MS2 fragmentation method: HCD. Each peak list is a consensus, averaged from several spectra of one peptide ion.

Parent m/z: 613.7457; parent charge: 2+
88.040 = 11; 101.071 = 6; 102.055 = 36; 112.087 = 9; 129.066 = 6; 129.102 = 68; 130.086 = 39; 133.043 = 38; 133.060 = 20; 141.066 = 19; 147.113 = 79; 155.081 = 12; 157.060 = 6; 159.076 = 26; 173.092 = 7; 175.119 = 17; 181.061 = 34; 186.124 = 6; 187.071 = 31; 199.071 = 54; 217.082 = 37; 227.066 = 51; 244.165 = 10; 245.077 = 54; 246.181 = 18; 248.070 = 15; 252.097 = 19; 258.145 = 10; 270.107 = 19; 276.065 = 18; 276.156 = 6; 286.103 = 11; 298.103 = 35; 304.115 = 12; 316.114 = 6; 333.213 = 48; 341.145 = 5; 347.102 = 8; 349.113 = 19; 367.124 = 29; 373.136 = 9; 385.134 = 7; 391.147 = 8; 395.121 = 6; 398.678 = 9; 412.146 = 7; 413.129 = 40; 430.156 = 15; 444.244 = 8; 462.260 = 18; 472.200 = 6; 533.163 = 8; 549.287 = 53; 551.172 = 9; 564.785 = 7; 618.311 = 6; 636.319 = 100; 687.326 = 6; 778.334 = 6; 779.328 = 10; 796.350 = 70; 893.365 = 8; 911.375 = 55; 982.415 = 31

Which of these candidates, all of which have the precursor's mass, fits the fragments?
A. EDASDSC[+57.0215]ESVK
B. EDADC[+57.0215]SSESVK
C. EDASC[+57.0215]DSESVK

The answer is B, EDADC[+57.0215]SSESVK.

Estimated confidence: confident, 99%
Fragment annotation:
- y(6), 636.32
- y(1), 147.11
- y(7), 796.35
- y(1)-H2O, 129.10
- y(8), 911.38
- b(2), 245.08
- y(5), 549.29
- b(2)-H2O, 227.07
- y(3), 333.21
- b(4)-H2O, 413.13
- y(1)-NH3, 130.09
- Imm-C(cam), 133.04
- a(2), 217.08
- a(1), 102.06
- b(3)-H2O, 298.10
- DA internal, 187.07
- y(9), 982.42
- DA-CO internal, 159.08
- y(2), 246.18
- DC[+57.0215] internal, 276.07
- y(4), 462.26
- C[+57.0215]S internal, 248.07
- SSE internal, 304.12
- SSE-H2O internal, 286.10
- Imm-D, 88.04
- y(7)-NH3, 779.33
- y(7)++, 398.68
- y(8)-H2O, 893.37
- ADC[+57.0215] internal, 347.10
- y(4)-H2O, 444.24
- SSES internal, 391.15
- b(3), 316.11
- y(7)-H2O, 778.33
- y(6)-H2O, 618.31